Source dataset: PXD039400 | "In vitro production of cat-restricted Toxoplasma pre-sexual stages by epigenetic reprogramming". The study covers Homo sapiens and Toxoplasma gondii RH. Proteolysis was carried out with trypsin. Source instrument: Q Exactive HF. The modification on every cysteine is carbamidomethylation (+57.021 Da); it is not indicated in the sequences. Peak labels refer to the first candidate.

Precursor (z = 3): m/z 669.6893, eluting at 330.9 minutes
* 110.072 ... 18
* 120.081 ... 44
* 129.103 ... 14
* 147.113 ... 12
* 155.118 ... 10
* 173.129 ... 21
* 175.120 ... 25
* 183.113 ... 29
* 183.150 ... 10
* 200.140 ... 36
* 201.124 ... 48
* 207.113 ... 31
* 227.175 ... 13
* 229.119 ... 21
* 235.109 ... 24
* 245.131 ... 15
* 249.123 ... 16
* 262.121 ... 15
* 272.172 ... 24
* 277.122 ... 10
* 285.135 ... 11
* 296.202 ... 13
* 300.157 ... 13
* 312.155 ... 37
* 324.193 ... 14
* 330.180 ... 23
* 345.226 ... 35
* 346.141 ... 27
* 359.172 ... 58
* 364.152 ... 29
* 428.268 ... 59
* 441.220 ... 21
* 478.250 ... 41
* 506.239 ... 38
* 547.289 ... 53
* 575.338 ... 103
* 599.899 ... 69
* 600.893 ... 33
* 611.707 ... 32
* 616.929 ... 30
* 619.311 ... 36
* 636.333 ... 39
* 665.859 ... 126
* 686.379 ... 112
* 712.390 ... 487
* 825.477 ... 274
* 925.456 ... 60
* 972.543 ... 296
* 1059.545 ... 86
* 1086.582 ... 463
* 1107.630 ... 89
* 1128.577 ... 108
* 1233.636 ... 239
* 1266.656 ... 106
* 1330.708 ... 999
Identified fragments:
175.120: y(1) +R
272.172: y(2) +P
428.268: y(4) +GV
575.338: y(5) +F
712.390: y(6) +H
825.477: y(7) +I
972.543: y(8) +F
1086.582: y(9) +N
1330.708: y(11) +PF
665.859: y(11)++
201.124: b(2) +LS
183.113: b(2)-H2O
312.155: b(3)-H2O
173.129: a(2)
207.113: internal-FS-CO
235.109: internal-FS
245.131: internal-PF
262.121: internal-FN
285.135: internal-HF
346.141: internal-SEF-H2O
359.172: internal-PFN
364.152: internal-SEF
506.239: internal-PFNF
110.072: imm. H
120.081: imm. F
Suggested sequence: LSEFSLPFNFIHFGVPR
How sure: very strong
Mods: none
Theoretical neutral mass: 2006.0414 Da
Precursor error: +2.3 ppm
From protein: Putative transmembrane protein (BN1205_024670, A0A0F7V3T3)
Residues: 312-328
Taxon: Toxoplasma gondii
Precursor neutral mass: 2006.046 Da
Order not fixed by the main ion series: L1-S2, E3-L6, P7-F8, G14-V15